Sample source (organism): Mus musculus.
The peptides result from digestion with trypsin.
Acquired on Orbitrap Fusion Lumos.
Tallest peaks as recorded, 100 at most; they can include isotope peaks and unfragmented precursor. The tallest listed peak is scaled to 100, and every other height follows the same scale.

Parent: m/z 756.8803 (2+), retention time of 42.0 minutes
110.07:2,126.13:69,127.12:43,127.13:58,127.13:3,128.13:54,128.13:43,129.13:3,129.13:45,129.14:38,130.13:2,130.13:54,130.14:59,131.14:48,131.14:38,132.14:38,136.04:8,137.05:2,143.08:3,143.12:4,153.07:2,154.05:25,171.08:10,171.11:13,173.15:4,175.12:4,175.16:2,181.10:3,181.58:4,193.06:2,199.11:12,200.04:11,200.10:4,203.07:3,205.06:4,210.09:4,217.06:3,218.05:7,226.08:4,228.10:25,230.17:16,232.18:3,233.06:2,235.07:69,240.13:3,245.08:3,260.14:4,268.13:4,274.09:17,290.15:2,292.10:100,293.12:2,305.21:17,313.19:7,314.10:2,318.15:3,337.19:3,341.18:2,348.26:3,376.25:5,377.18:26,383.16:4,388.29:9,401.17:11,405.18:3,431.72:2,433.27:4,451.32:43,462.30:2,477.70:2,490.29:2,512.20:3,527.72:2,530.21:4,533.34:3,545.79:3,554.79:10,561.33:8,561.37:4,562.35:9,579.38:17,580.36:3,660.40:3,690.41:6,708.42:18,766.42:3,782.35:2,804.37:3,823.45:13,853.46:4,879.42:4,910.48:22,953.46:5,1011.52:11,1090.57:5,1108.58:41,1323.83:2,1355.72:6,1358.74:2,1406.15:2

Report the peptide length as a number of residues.
It has 11 residues.

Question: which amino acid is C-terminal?
That is lysine (K).

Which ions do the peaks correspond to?
- 292.10: b3+
- 126.13: reporter ion
- 235.07: b2+
- 130.14: reporter ion
- 127.13: reporter ion
- 128.13: reporter ion
- 130.13: reporter ion
- 131.14: reporter ion
- 129.13: reporter ion
- 451.32: y1+
- 127.12: reporter ion
- 128.13: reporter ion
- 1108.58: y7+
- 129.14: reporter ion
- 131.14: reporter ion
- 132.14: reporter ion
- 377.18: a4+
- 228.10: b3-CH4SO+
- 910.48: y5+
- 708.42: y3+
- 579.38: y2+
- 274.09: b3-H2O+
- 305.21: tag ion
- 171.11: int GL
- 823.45: y4+
- 199.11: int PT
- 401.17: int PTSD
- 1011.52: y6+
- 171.08: b2-CH4SO+
- 554.79: y7++
- 562.35: y2-NH3+
- 690.41: y3-H2O+
- 1090.57: y7-H2O+
- 143.12: int GL-CO
- 205.06: int M(ox)G
- 561.37: y2-H2O+
- 530.21: int PTSDE
- 127.13: reporter ion
- 545.79: y7-H2O++
- 129.13: reporter ion
- 405.18: b4+
- 318.15: int M(ox)GL
- 245.08: int DE
- 203.07: int SD
- 181.10: int PT-H2O
- 217.06: b2-H2O+
- 341.18: b4-CH4SO+
- 130.13: reporter ion

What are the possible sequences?
1. SM(ox)GLPTSDEQK(tmtpro)	0.99

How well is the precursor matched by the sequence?
Calculation gives m/z 756.8804, hence an error of -0.1 ppm.

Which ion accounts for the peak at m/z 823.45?
The ion at m/z 823.45 is y4+, corresponding to the last 4 residues (DEQK), charge 1+.